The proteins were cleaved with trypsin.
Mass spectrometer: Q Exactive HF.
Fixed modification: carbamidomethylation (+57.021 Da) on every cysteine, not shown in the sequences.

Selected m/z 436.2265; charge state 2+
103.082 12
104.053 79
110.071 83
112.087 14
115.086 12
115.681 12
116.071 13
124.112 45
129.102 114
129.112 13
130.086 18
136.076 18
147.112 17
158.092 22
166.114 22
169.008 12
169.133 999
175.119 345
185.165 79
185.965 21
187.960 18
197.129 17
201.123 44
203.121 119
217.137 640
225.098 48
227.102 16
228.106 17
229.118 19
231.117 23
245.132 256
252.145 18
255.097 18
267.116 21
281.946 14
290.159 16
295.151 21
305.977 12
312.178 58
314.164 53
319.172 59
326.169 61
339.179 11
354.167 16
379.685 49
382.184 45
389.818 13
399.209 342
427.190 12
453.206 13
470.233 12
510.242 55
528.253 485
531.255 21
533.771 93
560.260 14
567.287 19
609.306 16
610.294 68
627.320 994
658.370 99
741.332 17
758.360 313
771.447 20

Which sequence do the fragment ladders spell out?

The precursor appears at m/z 436.2265 with charge 2+; its neutral mass is 870.438 Da.

y ladder from the C-terminus, baseline water + proton = 19.018:
y1 175.119: +156.101 = R
y2 312.178: +137.059 = H
y3 399.209: +87.031 = S
y4 528.253: +129.044 = E
y5 627.320: +99.067 = V
y6 758.360: +131.040 = M
Step from the final y ion to the whole peptide (MH+): 113.09 = L/I

This spectrum was matched to LMVESHR, which has a computed mass of 870.438 Da. Telling L from I takes more than these masses.

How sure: 0.99
Peak assignments: y1 +R = 175.119 | y2 +H = 312.178 | y3 +S = 399.209 | y4 +E = 528.253 | y5 +V = 627.320 | y5^2 = 314.164 | y6 +M = 758.360 | y6^2 = 379.685 | b2 +LM = 245.132 | y1-17 = 158.092 | y2-17 = 295.151 | y3-17 = 382.184 | y4-18 = 510.242 | y5-18 = 609.306 | y5-17 = 610.294 | y6-17 = 741.332 | a2 = 217.137 | internal VE-28 = 201.123 | internal MV-28 = 203.121 | internal SH = 225.098 | internal VE = 229.118 | internal MV = 231.117 | internal VESH = 453.206 | immonium M = 104.053 | immonium H = 110.071 | immonium R-17 = 112.087